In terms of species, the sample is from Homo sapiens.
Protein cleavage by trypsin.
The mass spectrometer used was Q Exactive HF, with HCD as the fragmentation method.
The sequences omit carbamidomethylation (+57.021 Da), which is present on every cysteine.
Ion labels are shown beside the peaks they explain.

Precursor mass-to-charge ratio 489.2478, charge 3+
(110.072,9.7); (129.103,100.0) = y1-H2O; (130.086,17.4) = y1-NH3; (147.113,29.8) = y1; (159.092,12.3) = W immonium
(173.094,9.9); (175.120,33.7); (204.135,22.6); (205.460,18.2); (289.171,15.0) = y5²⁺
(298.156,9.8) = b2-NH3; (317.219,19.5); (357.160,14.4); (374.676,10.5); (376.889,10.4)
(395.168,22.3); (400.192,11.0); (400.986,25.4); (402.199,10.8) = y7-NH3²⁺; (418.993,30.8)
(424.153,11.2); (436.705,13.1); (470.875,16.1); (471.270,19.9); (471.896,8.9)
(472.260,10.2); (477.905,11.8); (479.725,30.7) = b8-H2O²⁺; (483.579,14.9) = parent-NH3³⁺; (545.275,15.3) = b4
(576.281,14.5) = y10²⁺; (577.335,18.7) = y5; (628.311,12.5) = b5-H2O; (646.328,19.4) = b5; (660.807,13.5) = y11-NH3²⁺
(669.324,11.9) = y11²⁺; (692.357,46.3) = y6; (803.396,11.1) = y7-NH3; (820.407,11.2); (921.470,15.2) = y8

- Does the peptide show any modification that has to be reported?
  No modification to report.

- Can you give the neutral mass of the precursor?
  1464.722 Da, which is the difference m/z − 1.00728 multiplied by 3.

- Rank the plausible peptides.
  KWTETQDSSQKK (prob. 0.99)

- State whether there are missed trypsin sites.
  The count is 2, after K1 and K11.

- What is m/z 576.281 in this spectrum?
  The peak at m/z 576.281 is the ion y10²⁺, which here means the last 10 residues (TETQDSSQKK), charge 2+.

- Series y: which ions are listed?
  y1, y5, y6, y8, y10 and y11.